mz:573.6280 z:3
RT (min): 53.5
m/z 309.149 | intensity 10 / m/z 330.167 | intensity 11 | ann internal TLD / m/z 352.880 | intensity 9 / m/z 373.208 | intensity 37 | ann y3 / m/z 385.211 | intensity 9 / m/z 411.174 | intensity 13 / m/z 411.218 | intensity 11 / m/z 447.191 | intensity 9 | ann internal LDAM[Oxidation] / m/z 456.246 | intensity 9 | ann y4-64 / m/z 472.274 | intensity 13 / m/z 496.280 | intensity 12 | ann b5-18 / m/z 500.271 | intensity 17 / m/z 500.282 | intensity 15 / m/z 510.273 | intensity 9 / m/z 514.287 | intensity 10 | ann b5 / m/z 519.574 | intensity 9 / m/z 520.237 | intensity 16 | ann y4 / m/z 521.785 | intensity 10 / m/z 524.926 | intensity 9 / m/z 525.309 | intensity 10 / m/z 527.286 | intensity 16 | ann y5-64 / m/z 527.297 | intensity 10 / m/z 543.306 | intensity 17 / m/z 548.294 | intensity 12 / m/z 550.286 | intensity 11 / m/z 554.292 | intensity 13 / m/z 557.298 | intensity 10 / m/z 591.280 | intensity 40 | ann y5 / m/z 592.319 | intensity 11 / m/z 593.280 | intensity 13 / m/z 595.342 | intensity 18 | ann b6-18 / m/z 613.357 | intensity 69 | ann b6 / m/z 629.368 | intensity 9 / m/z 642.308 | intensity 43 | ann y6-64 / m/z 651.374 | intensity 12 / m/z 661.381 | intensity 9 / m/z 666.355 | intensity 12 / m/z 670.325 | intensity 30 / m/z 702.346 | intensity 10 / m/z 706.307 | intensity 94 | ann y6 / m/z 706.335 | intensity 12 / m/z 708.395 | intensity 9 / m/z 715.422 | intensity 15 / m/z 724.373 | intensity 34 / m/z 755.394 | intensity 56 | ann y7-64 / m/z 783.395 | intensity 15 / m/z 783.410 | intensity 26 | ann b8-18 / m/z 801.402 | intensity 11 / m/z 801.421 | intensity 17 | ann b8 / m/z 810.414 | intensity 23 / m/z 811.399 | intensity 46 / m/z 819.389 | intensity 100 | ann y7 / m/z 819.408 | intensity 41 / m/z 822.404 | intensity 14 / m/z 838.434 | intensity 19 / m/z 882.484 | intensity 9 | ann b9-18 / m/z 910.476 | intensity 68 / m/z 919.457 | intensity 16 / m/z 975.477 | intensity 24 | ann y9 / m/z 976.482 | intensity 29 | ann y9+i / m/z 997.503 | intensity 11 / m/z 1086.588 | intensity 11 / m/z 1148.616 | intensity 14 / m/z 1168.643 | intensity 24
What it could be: {"IATLDVMGVLDAM[Oxidation]PEK": "99%"}
PTMs: oxidation on M13
Calculated monoisotopic mass: 1717.8630 Da
Share of listed intensity explained: 48%
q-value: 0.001
From protein: OmpH family outer membrane protein (D1631_04805, A0A3M7LE65)
Protein's organism: Chryseobacterium nematophagum
Measured neutral mass: 1717.862 Da
Stretches of unproven order: I1-D5, P14-K16

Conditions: Organism of origin: Chryseobacterium nematophagum. The protein sample was treated with trypsin for digestion. Instrument: timsTOF HT.